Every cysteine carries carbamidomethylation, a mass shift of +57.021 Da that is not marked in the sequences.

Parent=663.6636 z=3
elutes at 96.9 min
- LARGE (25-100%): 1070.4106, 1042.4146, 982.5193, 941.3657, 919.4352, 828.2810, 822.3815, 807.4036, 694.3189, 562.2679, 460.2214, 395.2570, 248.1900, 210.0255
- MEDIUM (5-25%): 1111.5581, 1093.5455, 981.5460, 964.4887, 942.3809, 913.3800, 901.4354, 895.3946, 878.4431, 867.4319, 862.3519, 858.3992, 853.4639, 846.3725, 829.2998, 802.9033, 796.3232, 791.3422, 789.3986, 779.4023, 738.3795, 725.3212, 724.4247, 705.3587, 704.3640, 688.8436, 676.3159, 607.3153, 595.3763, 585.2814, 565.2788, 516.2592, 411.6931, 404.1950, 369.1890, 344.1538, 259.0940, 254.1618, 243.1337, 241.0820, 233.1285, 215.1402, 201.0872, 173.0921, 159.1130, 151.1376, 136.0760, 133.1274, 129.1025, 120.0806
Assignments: 151.1376 y1, 248.1900 y2, 395.2570 y3, 595.3763 y5, 724.4247 y6, 853.4639 y7, 982.5193 y8, 1111.5581 y9, 565.2788 b5, 694.3189 b6, 807.4036 b7, 878.4431 b8, 133.1274 y1-H2O, 964.4887 y8-H2O, 1093.5455 y9-H2O, 676.3159 b6-H2O, 789.3986 b7-H2O, 120.0806 Imm-F
Best candidate: SDK(+4.03)TEEIAEEEETVFPK(+4.03)
Match confidence: very high
Next best: none found
Modifications: a SILAC label on K3 and a SILAC label on K17
Formula: C85H125[2H]8N19O35
Theoretical neutral mass: 1987.9714 Da
Precursor mass error: -1.2 ppm
Explained intensity: 27%
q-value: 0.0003
Taxon: Homo sapiens
Residues whose order the peaks leave open: S1-E5, T13-V14

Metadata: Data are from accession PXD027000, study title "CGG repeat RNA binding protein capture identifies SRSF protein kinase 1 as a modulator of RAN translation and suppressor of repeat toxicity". Organism: Homo sapiens. Sample details: strain: HEK293T; material: cells; extract: FLAG pull-down of PP7-tagged RNA. Digestion was done with trypsin. The mass spectrometer used was Orbitrap Fusion, with HCD as the fragmentation method.